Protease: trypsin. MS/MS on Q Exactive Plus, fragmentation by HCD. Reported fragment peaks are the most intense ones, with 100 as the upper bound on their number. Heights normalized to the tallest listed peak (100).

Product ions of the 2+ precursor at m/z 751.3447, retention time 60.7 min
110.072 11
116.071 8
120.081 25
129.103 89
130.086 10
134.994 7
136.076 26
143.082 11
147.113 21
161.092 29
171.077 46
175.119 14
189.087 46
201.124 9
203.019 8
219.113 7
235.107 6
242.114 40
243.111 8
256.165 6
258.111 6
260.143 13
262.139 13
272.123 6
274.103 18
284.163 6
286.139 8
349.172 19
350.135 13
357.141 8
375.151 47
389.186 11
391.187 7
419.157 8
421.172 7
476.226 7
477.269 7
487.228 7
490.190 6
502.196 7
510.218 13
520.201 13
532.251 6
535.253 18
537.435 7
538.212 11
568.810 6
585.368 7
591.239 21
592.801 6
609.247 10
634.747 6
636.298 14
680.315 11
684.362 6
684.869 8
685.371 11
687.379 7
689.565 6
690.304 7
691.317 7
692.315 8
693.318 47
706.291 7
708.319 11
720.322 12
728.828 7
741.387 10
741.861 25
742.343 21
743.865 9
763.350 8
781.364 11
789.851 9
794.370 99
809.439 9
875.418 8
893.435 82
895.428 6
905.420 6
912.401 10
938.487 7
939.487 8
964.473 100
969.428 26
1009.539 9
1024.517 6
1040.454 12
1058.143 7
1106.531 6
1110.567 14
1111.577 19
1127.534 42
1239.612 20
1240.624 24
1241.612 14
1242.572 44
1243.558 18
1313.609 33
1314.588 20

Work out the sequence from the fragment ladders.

Precursor: m/z 751.3447; charge: 2+; neutral mass: 1500.675 Da.

y ions, from the C-terminus, starting at water plus a proton (19.018):
y1 147.113: +128.095 = K
y2 262.139: +115.026 = D
y3 349.172: +87.033 = S
y4 535.253: +186.081 = W
y5 636.298: +101.045 = T
y6 693.318: +57.020 = G
y7 794.370: +101.052 = T
y8 893.435: +99.065 = V
y9 964.473: +71.038 = A
y10 1127.534: +163.061 = Y
y11 1242.572: +115.038 = D
y12 1313.609: +71.037 = A
Subtract the last y ion from the whole peptide (MH+): 188.07 = a gap, perhaps G + M, or S + T

b ladder from the N-terminus, baseline proton = 1.007:
b2 189.087: +188.080 = a gap, perhaps G + M, or S + T
b? 375.151: +186.064 = a gap, perhaps W, or A + D, or E + G
b? 538.212: +163.061 = Y
b? 609.247: +71.035 = A
b? 708.319: +99.072 = V

So far the sequence reads <188.080>ADYAVTGTWSDK, with masses in place of the unread parts.

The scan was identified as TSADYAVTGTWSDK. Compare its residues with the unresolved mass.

- TS: calculated 188.080, observed 188.080
The peptide's calculated mass is 1500.673 Da.

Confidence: confident
Peak annotations: 964.473 -> y9 | 794.370 -> y7 | 129.103 -> y1-H2O | 893.435 -> y8 | 693.318 -> y6 | 375.151 -> b4 | 171.077 -> b2-H2O | 189.087 -> b2 | 1242.572 -> y11 | 1127.534 -> y10 | 242.114 -> b3-H2O | 1313.609 -> y12 | 161.092 -> a2 | 136.076 -> imm Y | 742.343 -> p-H2O 2+ | 147.113 -> y1 | 591.239 -> b6-H2O | 349.172 -> y3 | 274.103 -> int SAD | 535.253 -> y4 | 636.298 -> y5 | 350.135 -> int ADY | 510.218 -> a5 | 520.201 -> b5-H2O | 262.139 -> y2 | 538.212 -> b5 | 708.319 -> b7 | 609.247 -> b6 | 130.086 -> y1-NH3 | 201.124 -> int VT | 875.418 -> y8-H2O | 357.141 -> b4-H2O | 421.172 -> int ADYA | 690.304 -> b7-H2O | 490.190 -> int TWSD | 235.107 -> int YA